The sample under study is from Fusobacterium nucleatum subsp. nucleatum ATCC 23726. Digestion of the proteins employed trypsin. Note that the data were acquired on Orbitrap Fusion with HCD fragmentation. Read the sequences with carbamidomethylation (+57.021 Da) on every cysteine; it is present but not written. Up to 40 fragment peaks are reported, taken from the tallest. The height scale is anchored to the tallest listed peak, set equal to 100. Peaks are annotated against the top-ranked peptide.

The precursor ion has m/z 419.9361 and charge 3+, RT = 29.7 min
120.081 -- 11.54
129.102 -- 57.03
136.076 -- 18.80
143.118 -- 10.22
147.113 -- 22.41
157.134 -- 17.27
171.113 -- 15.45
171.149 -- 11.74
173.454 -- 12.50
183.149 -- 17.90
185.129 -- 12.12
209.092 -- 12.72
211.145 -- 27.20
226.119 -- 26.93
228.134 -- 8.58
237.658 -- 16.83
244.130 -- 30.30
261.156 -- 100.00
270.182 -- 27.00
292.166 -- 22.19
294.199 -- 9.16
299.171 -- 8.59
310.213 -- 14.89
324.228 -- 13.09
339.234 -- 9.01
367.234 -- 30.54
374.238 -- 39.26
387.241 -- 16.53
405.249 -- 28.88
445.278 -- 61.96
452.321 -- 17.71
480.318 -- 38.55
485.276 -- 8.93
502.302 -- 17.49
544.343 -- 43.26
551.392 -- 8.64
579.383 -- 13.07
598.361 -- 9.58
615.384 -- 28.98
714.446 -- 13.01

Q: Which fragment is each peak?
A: y2 (261.16), y4 (445.28), y1-H2O (129.10), y5 (544.34), y3 (374.24), internal PLVVA (480.32), y2-NH3 (244.13), b5 (615.38), b3 (405.25), internal LP (211.15), internal VVA (270.18), y1 (147.11), b2 (292.17), Imm-Y (136.08), internal LP-CO (183.15), internal KLPL (452.32), b4 (502.30), internal AI-CO (157.13), b3-H2O (387.24), internal VA (171.11), internal PLV (310.21), internal LPL (324.23), b6 (714.45), internal AI (185.13), internal VA-CO (143.12), b5-NH3 (598.36), b4-NH3 (485.28), internal AIN (299.17), internal IN (228.13)

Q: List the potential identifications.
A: {"YKLPLVVAINK": "high, 99%"}

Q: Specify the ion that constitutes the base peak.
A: The annotation at m/z 261.156 is y2, which stands for the last 2 residues (NK), charge 1+.

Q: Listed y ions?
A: y1, y2, y3, y4 and y5.

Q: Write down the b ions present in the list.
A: b2, b3, b4, b5 and b6.

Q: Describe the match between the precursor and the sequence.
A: Calculated m/z 419.9358 implies an error of +0.7 ppm.